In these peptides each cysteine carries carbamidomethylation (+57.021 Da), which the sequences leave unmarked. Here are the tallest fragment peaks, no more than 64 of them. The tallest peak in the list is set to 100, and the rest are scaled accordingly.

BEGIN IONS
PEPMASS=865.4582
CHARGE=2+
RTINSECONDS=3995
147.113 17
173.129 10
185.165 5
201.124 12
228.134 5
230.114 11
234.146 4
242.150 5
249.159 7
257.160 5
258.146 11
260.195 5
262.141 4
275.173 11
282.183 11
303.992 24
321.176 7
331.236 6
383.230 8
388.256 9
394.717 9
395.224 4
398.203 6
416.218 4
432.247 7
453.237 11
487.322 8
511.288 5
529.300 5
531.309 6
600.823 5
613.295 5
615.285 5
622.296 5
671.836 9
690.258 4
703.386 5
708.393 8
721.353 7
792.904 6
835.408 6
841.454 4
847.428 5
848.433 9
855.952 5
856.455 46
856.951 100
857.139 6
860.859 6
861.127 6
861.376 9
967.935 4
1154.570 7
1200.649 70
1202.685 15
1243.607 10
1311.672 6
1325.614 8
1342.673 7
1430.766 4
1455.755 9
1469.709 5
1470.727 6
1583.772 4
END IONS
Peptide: QGESEINRISEVLQK (0.90)
Monoisotopic mass: 1728.9006 Da
Precursor mass error: +0.7 ppm
Backbone bonds with an ion: 6 of 14
Protein match: Cytoskeleton associated protein 4 (CKAP4, F1ME65)
Position in protein: 182-196
Observed mass: 1728.902 Da
Fragment ions:
  856.951 precursor-NH3 2+
  856.455 precursor-H2O 2+
  147.113 y1
  201.124 internal-IS
  258.146 y2-NH3
  275.173 y2
  173.129 internal-IS-CO
  1243.607 b11
  671.836 b12 2+
  1455.755 b13
  388.256 y3
  1325.614 b12-NH3
  487.322 y4
  708.393 y12 2+
  1342.673 b12
  792.904 y14-NH3 2+
  613.295 b11-H2O 2+
  257.160 y2-H2O
  228.134 internal-IN
  242.150 internal-LQ
  622.296 b11 2+
  703.386 y6
  1583.772 b14

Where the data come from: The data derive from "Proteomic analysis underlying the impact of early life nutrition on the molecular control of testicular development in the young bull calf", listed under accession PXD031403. Taxonomy: Bos taurus. Testis tissue homogenized, digested with PreOmics iST kit; label-free DDA on Q Exactive HF-X with M-Class UPLC, C18 column, 85 min gradient. Sample conditions: material: testes parenchyma. Enzyme used for proteolysis: trypsin. Which fragmentation method? HCD.